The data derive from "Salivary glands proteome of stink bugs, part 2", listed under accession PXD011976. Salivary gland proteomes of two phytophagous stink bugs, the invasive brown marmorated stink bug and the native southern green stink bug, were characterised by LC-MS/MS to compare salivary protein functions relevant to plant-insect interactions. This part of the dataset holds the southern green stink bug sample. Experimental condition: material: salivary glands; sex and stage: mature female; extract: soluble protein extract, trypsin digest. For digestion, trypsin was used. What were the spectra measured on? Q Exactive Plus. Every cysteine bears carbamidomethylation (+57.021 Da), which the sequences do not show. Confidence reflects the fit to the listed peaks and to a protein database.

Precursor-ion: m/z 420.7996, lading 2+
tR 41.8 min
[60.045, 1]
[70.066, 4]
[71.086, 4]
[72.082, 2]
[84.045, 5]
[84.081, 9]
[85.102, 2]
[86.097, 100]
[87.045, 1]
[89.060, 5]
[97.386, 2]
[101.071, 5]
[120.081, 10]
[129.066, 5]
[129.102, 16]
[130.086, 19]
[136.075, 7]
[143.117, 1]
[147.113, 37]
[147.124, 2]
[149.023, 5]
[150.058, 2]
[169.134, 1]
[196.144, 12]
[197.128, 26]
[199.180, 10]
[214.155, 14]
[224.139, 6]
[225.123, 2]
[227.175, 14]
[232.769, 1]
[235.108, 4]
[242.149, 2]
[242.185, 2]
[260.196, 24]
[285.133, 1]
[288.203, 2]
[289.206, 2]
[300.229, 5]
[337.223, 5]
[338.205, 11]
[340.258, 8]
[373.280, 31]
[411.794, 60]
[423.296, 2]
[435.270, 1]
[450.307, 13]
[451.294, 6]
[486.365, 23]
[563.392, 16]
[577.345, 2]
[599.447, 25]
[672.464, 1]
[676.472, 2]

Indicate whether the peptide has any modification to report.
No, there is none to report.

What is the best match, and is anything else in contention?
QILLLLK (strong)

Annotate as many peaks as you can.
| m/z | ion |
|---|---|
| 84.045 | imm Q-NH3 |
| 84.081 | imm K-NH3 |
| 86.097 | imm L/I |
| 101.071 | a1 |
| 129.102 | y1-H2O |
| 130.086 | y1-NH3 |
| 147.113 | y1 |
| 199.180 | int(IL-CO) |
| 214.155 | a2 |
| 224.139 | b2-H2O |
| 225.123 | b2-NH3 |
| 227.175 | int(IL) |
| 242.149 | b2 |
| 242.185 | y2-H2O |
| 260.196 | y2 |
| 300.229 | y5^2 |
| 337.223 | b3-H2O |
| 338.205 | b3-NH3 |
| 340.258 | int(ILL) |
| 373.280 | y3 |
| 411.794 | p-H2O^2 |
| 450.307 | b4-H2O |
| 451.294 | b4-NH3 |
| 486.365 | y4 |
| 563.392 | b5-H2O |
| 599.447 | y5 |
| 676.472 | b6-H2O |

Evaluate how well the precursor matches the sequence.
A theoretical m/z of 420.7995 puts the error at +0.3 ppm.

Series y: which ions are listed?
y1, y2, y3, y4 and y5.

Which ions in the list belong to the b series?
b2.